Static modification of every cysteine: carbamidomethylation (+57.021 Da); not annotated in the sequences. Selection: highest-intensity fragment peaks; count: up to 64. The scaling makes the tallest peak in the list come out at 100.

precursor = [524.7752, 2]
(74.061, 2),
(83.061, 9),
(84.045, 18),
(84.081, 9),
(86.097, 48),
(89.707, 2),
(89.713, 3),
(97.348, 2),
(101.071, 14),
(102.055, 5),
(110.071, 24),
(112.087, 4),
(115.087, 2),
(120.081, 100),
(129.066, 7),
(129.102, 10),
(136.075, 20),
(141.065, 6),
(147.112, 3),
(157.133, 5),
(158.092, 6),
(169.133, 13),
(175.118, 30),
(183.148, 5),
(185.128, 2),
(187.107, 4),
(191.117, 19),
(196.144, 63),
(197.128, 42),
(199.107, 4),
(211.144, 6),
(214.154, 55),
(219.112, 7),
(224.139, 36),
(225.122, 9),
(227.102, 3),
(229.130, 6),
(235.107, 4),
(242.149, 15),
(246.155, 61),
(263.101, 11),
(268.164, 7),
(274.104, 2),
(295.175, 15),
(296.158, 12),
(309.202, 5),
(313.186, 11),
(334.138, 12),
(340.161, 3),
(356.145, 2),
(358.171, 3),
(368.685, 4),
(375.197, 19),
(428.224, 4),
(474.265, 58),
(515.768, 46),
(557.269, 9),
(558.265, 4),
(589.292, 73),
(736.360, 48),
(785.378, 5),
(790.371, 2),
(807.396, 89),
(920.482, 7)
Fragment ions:
175.118  y1
246.155  y2
375.197  y3
474.265  y4
589.292  y5
736.360  y6
368.685  y6++
807.396  y7
920.482  y8
242.149  b2
313.186  b3
158.092  y1-NH3
229.130  y2-NH3
358.171  y3-NH3
790.371  y7-NH3
224.139  b2-H2O
225.122  b2-NH3
295.175  b3-H2O
296.158  b3-NH3
557.269  b5-H2O
785.378  b7-H2O
101.071  a1
214.154  a2
515.768  precursor-H2O++
157.133  int LA-CO
185.128  int LA
191.117  int AF-CO
219.112  int AF
235.107  int FD-CO
263.101  int FD
334.138  int AFD
84.045  imm. E-H2O
86.097  imm. L/I
102.055  imm. E
112.087  imm. R-NH3
120.081  imm. F
Proposed peptides:
* QLAFDVEAR [confident]
Modifications: none
Calculated monoisotopic mass: 1047.5349 Da
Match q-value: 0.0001
Precursor neutral mass: 1047.536 Da

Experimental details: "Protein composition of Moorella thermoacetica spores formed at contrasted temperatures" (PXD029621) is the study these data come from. Sample origin: Moorella thermoacetica ATCC 39073. Conditions of this sample: strain: ATCC 39073; material: spores; treatment: sporulation at 55 °C; medium: meat liver agar; extract: total spore protein extract. Enzymatic digestion was performed using trypsin. For these measurements the instrument was Exactive Plus and fragmentation was done by HCD.